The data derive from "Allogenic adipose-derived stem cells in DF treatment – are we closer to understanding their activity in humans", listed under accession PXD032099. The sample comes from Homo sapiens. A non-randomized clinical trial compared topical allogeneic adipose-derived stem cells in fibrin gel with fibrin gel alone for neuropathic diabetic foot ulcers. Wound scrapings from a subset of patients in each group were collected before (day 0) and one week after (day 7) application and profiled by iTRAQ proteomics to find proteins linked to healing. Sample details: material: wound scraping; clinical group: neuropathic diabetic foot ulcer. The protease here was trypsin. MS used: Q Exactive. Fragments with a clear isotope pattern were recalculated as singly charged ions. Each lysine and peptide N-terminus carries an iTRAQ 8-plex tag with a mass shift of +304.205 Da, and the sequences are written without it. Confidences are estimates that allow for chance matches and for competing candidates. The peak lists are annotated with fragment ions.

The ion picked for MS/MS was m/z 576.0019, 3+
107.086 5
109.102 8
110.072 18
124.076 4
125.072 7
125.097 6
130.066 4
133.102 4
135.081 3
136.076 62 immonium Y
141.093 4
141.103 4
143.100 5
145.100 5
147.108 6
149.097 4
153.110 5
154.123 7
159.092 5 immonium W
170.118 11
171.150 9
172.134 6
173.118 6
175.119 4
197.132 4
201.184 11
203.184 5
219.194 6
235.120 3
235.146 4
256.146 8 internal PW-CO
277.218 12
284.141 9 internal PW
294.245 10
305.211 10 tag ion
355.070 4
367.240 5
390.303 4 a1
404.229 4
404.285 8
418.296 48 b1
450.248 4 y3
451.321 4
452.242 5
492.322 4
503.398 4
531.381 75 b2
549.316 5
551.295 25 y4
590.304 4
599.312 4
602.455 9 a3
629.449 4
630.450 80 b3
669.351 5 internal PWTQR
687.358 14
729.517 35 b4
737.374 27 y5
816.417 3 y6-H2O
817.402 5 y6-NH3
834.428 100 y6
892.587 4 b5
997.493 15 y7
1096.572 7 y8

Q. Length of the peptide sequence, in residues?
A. 11 residues in total.

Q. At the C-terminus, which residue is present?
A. F, phenylalanine.

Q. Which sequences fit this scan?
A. LLVVYPWTQRF, 0.99

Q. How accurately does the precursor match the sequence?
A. Against the calculated m/z of 576.0046, the error is -4.7 ppm.

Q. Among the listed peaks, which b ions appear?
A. b1, b2, b3, b4 and b5.

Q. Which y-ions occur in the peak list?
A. y3, y4, y5, y6, y7 and y8.

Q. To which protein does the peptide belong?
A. Hemoglobin subunit delta (HBD, P02042), residues 32 to 42; the same sequence is also encoded elsewhere (other genes: 6).